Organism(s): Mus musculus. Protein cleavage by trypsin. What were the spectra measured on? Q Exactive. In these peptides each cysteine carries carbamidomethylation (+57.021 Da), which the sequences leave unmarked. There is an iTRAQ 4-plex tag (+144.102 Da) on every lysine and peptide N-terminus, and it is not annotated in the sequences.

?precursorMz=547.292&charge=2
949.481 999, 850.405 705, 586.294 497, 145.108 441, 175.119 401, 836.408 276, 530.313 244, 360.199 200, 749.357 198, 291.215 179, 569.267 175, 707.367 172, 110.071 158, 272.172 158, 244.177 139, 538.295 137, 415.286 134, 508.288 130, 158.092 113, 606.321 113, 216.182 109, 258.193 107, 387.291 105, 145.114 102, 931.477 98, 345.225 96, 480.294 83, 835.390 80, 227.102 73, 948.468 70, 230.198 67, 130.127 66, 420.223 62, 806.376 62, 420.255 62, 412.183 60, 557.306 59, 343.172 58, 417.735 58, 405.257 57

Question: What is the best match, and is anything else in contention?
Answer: VTYPEANR
P(correct): 0.99
Other candidates: none in contention

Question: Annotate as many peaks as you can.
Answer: [(175.119, "y1"), (360.199, "y3"), (586.294, "y5"), (749.357, "y6"), (850.405, "y7"), (244.177, "b1"), (345.225, "b2"), (508.288, "b3"), (158.092, "y1-NH3"), (343.172, "y3-NH3"), (569.267, "y5-NH3"), (216.182, "a1"), (480.294, "a3"), (227.102, "int(PE)"), (412.183, "int(PEAN)"), (145.108, "intact tag")]

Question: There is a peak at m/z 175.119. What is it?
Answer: m/z 175.119 is due to y1, that is, the last residue (R), charge 1+.

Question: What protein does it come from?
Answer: Urea transporter 2 (Slc14a2, Q8R4T9), residues 436 to 443.

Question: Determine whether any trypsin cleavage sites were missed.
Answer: No.

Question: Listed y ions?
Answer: y1, y3, y5, y6 and y7.